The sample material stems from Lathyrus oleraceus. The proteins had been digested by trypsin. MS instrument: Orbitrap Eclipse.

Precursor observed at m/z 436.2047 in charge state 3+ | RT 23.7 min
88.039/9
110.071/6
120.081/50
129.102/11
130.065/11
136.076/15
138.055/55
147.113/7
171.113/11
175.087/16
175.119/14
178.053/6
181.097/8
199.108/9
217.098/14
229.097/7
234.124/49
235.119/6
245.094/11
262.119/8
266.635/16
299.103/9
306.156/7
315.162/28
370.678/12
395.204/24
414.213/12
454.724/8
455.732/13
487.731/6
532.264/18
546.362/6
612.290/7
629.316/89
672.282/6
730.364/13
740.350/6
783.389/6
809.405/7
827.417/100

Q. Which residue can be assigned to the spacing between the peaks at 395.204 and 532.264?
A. The distance between the peaks is 137.060, which fits the residue mass of histidine (H), 137.059.

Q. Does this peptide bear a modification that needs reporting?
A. Yes, oxidation on M4.

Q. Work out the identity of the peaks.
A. y1 175.12; y3 395.20; y4 532.26; y4²⁺ 266.64; y5 629.32; y5²⁺ 315.16; y6 730.36; y7 827.42; y7²⁺ 414.21; y8²⁺ 487.73; b2 262.12; y5-NH3 612.29; y7-H2O 809.41; y8-CH4SO²⁺ 455.73; b2-NH3 245.09; a2 234.12; int PT-CO 171.11; int PT-H2O 181.10; int PT 199.11; int PH 235.12; H immonium 110.07; F immonium 120.08; Y immonium 136.08

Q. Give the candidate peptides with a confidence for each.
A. NFAM(ox)PTPHGYR
Confidence in the match: 99%

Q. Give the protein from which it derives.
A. Acetyl-coenzyme A carboxylase carboxyl transferase subunit alpha, chloroplastic (ACCA, Q41008, Pisum sativum), residues 215 to 225 (shared; other genes: 2).